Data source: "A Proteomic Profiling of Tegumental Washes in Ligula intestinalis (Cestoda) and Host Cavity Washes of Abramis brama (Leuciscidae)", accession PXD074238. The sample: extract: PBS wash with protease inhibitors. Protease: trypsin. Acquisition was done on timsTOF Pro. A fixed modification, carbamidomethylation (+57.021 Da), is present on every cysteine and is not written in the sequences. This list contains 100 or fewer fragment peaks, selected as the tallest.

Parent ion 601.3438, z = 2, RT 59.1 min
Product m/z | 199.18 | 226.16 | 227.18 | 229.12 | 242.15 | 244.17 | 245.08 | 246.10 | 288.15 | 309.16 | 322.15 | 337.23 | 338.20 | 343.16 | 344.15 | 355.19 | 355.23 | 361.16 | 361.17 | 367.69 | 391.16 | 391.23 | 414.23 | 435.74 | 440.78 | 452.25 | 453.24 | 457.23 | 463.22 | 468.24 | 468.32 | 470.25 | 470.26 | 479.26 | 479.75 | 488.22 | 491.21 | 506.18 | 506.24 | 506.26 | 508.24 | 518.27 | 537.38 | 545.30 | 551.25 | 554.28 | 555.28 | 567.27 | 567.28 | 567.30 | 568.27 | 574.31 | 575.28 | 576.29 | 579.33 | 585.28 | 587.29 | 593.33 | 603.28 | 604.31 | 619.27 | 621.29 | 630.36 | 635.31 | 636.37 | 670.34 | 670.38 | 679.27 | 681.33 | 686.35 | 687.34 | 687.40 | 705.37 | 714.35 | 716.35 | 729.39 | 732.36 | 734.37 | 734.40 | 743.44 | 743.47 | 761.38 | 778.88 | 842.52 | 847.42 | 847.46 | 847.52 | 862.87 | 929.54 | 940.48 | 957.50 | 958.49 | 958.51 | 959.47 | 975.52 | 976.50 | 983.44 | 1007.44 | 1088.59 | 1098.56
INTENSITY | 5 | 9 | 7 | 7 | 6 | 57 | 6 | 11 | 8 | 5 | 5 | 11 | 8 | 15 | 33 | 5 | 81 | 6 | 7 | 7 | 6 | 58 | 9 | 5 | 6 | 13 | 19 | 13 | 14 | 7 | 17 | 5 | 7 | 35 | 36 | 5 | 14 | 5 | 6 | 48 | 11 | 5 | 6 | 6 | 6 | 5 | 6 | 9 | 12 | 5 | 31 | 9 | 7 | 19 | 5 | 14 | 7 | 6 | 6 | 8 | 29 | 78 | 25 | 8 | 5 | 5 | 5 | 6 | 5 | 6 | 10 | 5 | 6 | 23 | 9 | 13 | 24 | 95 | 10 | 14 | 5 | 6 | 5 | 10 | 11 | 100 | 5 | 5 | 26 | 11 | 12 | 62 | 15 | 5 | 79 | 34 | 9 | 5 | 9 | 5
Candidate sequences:
1. IIQLLDDFPK - almost certain
Formula: C57H92N12O16
Calculated monoisotopic mass: 1200.6754 Da
Intensity explained: 54%
Bond coverage: 8 of 9
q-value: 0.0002
Observed mass: 1200.673 Da
Residues the ladder does not order: P9-K10
Ion assignments: a2 = 199.18 | int. IQ = 242.15 | y2 = 244.17 | b3-H2O = 337.23 | b3-NH3 = 338.20 | b3 = 355.23 | y6^2+ = 367.69 | y3 = 391.23 | int. LLDD = 457.23 | b4 = 468.32 | int. QLLD = 470.26 | y8-H2O^2+ = 479.26 | y8-NH3^2+ = 479.75 | int. LDDF = 491.21 | y4 = 506.26 | y5-H2O = 603.28 | y5 = 621.29 | y6-H2O = 716.35 | y6 = 734.37 | y7 = 847.46 | y8-H2O = 957.50 | y8-NH3 = 958.49 | b8 = 958.51 | y8 = 975.52 | y9 = 1088.59